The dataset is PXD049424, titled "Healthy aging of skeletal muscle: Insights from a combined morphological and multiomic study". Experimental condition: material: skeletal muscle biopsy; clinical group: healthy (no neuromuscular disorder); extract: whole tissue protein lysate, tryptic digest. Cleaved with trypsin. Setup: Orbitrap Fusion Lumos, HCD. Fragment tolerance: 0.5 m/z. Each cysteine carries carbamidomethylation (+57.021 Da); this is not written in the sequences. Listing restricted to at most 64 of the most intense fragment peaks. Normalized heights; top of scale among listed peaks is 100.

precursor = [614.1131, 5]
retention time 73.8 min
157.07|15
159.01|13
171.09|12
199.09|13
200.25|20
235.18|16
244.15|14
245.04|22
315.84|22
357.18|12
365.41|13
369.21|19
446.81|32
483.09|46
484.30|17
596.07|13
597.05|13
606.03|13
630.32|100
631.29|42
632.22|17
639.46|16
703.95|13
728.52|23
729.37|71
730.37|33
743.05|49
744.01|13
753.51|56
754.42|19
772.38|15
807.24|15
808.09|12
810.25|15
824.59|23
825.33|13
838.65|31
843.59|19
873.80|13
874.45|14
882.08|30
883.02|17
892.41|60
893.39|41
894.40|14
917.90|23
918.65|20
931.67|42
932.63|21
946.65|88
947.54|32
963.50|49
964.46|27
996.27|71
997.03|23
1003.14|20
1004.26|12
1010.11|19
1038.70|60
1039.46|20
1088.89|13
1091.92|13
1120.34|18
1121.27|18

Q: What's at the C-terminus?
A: Arginine [R].

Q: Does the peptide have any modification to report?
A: Nope.

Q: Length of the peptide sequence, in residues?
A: 27 residues.

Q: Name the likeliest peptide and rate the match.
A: VGWARPELRPDVELGADELAYVFNGHR
Match probability: 0.90

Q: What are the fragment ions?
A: 157.07 (b2 or y1-H2O) | 159.01 (imm. W) | 315.84 (y5(2+)) | 365.41 (y6(2+)) | 369.21 (y3) | 446.81 (y7(2+)) | 483.09 (y4) | 630.32 (y5) | 631.29 (y5+i) | 639.46 (b11(2+)) | 729.37 (y6) | 730.37 (y6+i) | 753.51 (b13(2+)) | 772.38 (y14-H2O(2+)) | 810.25 (b14(2+)) | 838.65 (b15(2+)) | 874.45 (y7-H2O or b16(2+)) | 892.41 (y7) | 893.39 (y7+i) | 931.67 (b17(2+)) | 963.50 (y8) | 964.46 (y8+i) | 996.27 (b18(2+))

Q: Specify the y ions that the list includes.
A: y3, y4, y5, y6, y7 and y8.